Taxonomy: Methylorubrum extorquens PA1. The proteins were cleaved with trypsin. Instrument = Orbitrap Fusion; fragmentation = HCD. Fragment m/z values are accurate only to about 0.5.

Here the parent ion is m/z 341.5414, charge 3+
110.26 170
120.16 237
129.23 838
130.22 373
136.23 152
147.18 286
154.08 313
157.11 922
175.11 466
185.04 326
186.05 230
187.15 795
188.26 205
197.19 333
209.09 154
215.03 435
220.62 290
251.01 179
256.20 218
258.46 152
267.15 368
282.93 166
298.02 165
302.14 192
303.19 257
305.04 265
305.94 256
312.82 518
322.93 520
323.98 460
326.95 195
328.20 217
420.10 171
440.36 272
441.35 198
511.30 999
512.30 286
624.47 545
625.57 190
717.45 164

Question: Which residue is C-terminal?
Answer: That is arginine (R).

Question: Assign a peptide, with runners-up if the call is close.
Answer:
- ALDVIAHKR (very strong, 99%)

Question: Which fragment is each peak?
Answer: 511.30 y4, 157.11 a2 or y1-H2O, 624.47 y5, 312.82 y5 2+, 175.11 y1, 185.04 b2, 220.62 y3 2+, 440.36 y3, 303.19 y2, 256.20 y4 2+, 625.57 y5 isotope, 420.10 y7 2+, 209.09 y5 3+

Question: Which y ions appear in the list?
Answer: y1, y2, y3, y4, y5 and y7.

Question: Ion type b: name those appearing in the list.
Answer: b2.

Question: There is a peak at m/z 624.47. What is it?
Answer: m/z 624.47 represents y5, namely the last 5 residues (IAHKR), charge 1+.

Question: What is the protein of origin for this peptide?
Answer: Fructose-1,6-bisphosphatase class 1 (fbp, A9W1C8), residues 68 to 76.